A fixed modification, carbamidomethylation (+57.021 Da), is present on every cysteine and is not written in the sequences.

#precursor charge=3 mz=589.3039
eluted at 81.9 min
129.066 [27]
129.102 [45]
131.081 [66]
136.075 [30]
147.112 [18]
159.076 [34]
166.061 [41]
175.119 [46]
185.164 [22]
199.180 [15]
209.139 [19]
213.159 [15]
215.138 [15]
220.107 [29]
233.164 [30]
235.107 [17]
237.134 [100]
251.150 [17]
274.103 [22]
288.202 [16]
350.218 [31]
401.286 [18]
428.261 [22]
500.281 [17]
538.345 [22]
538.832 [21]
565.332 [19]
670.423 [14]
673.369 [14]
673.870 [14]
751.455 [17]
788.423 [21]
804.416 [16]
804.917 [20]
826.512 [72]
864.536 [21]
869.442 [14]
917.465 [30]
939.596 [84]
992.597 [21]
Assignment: SADFSEHQLNVHLLR (confidence 99%)
Error: -0.5 ppm; Bond coverage: 11 of 14; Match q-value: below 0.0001; Protein match: Arachidonate 12-lipoxygenase, 12R-type-like (LOC115592157, A0A671WZH0); Position in protein: 356-370; Protein's organism: Sparus aurata; Residues whose order the peaks leave open: S1-A2, S5-E6, N10-V11
Peaks accounted for: a2 (131.081), b2 (159.076), y1 (175.119), b3 (274.103), y2 (288.202), int VHL (350.218), y3 (401.286), y4 (538.345), y9(2+) (565.332), y11(2+) (673.369), y11(2+) 13C (673.870), y6 (751.455), y13(2+) (804.416), y13(2+) 13C (804.917), y7 (864.536), y8 (992.597)

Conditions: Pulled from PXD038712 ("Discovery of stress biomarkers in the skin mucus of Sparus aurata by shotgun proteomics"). Organism(s): Sparus aurata. Sample details: material: skin mucus; treatment: hypoxia. The digestion used trypsin. Acquisition instrument: Q Exactive.